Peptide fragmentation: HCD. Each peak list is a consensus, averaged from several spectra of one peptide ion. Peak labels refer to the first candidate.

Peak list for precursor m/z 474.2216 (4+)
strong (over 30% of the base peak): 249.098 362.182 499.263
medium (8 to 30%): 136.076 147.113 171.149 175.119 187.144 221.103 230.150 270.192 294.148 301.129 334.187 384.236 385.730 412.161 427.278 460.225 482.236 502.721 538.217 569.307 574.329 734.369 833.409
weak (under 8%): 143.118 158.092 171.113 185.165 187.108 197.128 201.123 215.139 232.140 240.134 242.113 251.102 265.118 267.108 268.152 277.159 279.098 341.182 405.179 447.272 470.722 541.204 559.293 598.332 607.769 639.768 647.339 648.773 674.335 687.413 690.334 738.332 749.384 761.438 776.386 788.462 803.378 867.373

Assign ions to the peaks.
Imm-Y	136.076
y1	147.113
y2-CH4SO	230.150
b2	270.192
y2	294.148
b3	384.236
y3-H2O	405.179
y8-CH4SO²⁺	470.722
b4-NH3	482.236
b4	499.263
y8²⁺	502.721
y4	538.217
b5	598.332
y10-H2O²⁺	639.768
y10²⁺	648.773
y6-CH4SO	674.335
y6	738.332
y7-CH4SO	803.378
y7	867.373

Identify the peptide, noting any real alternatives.
RLNDVEYHESIDEM[Oxidation]K
ID confidence: 99%

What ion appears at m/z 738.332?
That's y6 at m/z 738.332, in other words the last 6 residues (SIDEMK), charge 1+.

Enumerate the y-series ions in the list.
y1, y2, y4, y6, y7, y8 and y10.